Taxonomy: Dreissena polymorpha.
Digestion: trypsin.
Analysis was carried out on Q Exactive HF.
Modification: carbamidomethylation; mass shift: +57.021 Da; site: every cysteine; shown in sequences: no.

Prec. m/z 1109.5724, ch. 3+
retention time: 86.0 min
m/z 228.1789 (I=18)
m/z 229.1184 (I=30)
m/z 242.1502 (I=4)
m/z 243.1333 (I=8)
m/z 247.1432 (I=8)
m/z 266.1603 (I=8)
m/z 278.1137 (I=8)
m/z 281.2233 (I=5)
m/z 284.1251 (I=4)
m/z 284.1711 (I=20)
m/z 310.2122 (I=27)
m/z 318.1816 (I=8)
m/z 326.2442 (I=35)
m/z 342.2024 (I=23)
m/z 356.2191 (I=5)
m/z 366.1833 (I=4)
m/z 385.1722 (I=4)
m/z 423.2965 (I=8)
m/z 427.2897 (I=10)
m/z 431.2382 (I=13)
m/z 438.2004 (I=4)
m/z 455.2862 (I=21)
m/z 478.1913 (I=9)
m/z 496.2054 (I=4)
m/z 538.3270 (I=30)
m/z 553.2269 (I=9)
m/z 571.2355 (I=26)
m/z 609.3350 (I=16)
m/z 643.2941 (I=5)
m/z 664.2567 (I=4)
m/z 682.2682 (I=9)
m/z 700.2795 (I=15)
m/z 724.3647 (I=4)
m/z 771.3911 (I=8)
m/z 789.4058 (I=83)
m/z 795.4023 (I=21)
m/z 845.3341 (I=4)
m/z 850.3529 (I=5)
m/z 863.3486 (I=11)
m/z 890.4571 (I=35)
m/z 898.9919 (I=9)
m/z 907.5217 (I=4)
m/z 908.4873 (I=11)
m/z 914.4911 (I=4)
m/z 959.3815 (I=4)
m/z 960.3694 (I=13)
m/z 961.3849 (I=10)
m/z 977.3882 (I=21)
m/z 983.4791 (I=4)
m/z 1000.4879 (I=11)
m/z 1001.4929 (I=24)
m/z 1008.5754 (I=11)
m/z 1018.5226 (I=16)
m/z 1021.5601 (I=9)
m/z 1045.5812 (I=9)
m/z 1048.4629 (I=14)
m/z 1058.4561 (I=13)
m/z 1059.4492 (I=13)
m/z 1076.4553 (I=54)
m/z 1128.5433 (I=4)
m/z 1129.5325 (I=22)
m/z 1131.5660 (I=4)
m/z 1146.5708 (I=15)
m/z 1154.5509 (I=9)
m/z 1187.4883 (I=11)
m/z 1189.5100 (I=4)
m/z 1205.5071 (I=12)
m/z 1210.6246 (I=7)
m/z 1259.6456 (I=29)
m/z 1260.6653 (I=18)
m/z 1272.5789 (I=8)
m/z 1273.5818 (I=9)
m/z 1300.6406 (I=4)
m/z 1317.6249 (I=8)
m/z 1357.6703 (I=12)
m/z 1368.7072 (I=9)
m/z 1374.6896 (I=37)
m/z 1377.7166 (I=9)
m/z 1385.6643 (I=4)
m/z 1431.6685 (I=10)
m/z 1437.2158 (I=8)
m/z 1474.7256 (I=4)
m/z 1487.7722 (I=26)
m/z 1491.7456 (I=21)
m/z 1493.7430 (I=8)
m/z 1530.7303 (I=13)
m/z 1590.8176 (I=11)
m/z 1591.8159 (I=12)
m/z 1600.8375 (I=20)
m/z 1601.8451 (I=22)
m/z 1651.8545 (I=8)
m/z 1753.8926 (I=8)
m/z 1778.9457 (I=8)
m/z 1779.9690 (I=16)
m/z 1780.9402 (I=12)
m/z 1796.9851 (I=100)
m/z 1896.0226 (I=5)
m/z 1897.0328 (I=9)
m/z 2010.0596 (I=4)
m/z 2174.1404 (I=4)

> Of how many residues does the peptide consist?
Residues: 29.

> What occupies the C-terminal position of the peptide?
Residue: lysine (K).

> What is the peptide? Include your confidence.
LLVEPEGTADEYNVPVLLDLQQTPNFFHK [0.99]

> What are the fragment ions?
284.1711 y2, 431.2382 y3, 789.4058 y6, 890.4571 y7, 1018.5226 y8, 1146.5708 y9, 1259.6456 y10, 1374.6896 y11, 1487.7722 y12, 1600.8375 y13, 1796.9851 y15, 898.9919 y15^2, 1896.0226 y16, 2010.0596 y17, 326.2442 b3, 455.2862 b4, 1154.5509 b11, 1317.6249 b12, 1431.6685 b13, 1530.7303 b14, 1590.8176 b28^2, 266.1603 y2-H2O, 1000.4879 y8-H2O, 1001.4929 y8-NH3, 1128.5433 y9-H2O, 1129.5325 y9-NH3, 1357.6703 y11-NH3, 1778.9457 y15-H2O, 1779.9690 y15-NH3, 427.2897 a4, 229.1184 VE internal, 242.1502 LQ internal, 278.1137 YN internal, 284.1251 PEG internal, 310.2122 PVL internal, 342.2024 LVE internal, 385.1722 PEGT internal, 423.2965 PVLL internal, 538.3270 PVLLD internal, 571.2355 PEGTAD internal, 1601.8451 y13 13C, 1897.0328 y16 13C

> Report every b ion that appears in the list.
b3, b4, b11, b12, b13, b14 and b28.

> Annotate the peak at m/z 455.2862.
It is b4 at m/z 455.2862: the first 4 residues (LLVE), charge 1+.